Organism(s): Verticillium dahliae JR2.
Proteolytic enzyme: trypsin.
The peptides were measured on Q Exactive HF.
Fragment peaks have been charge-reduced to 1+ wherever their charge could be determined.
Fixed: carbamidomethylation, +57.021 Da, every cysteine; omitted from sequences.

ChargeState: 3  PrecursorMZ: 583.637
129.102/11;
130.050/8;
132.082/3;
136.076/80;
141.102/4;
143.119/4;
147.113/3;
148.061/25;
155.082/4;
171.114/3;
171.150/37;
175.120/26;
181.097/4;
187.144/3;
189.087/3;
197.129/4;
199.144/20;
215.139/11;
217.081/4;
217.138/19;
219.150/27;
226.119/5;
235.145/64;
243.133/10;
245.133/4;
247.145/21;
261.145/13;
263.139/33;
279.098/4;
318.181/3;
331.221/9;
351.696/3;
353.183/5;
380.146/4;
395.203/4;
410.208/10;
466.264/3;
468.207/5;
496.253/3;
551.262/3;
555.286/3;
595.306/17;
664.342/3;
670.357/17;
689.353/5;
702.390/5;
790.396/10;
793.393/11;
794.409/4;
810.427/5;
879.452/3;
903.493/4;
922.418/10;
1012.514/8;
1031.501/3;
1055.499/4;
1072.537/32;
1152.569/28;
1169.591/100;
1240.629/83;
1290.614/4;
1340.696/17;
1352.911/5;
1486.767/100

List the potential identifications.
YVFVAPPSADELERR (confidence 99%)

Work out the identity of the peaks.
175.120: y1 +R
331.221: y2 +R
702.390: y5 +ELE
351.696: y5++
1072.537: y9
1169.591: y10 +P
1240.629: y11 +A
670.357: y12++ +V
1486.767: y13 +F
263.139: b2 +YV
410.208: b3 +F
1152.569: y10-NH3
245.133: b2-H2O
235.145: a2
143.119: VA-CO internal
171.114: VA internal
215.139: EL-CO internal
219.150: VF-CO internal
243.133: EL internal
247.145: VF internal
318.181: FVA internal
353.183: APPS internal
468.207: PPSAD internal
136.076: Y immonium

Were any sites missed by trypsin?
1 in total, after R14.